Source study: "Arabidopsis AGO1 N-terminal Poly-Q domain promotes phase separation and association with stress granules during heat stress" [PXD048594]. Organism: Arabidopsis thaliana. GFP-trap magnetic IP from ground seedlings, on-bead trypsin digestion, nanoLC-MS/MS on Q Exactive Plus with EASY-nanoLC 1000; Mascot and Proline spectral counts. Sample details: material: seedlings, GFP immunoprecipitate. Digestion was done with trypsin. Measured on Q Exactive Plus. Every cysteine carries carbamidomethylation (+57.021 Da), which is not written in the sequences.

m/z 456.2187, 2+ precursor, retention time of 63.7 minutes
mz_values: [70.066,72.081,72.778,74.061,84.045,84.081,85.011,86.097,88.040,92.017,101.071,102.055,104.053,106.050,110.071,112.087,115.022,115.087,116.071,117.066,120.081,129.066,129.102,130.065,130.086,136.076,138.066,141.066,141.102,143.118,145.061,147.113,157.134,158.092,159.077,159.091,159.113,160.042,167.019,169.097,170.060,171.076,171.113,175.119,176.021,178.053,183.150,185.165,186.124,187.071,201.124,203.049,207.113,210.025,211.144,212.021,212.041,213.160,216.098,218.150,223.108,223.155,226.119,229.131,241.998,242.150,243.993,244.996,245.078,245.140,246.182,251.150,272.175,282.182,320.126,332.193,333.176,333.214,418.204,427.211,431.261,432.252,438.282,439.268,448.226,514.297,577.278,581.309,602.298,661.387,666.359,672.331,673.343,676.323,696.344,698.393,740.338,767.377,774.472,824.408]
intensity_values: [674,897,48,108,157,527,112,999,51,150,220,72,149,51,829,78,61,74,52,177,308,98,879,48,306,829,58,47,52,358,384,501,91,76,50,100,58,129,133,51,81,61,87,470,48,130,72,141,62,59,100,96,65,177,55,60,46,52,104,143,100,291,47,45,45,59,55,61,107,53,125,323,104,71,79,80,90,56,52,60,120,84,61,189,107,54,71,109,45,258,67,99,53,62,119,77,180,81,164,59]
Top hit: SGADGFMVK [very high]
Elemental formula: C39H62N10O13S
Precursor mass error: +1.1 ppm
Share of listed intensity explained: 30%
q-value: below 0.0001
Source protein: Bifunctional nuclease 1 (BBD1, Q9FWS6)
Location: 100-108
Order not shown by the fragments: G5-M7
Fragment assignments: 72.081 imm(V), 84.081 imm(K-NH3), 88.040 imm(D), 104.053 imm(M), 117.066 a2, 120.081 imm(F), 129.102 y1-H2O, 130.086 y1-NH3, 145.061 b2, 147.113 y1, 216.098 b3, 246.182 y2, 320.126 internal-DGF, 581.309 y5, 696.344 y6, 767.377 y7, 824.408 y8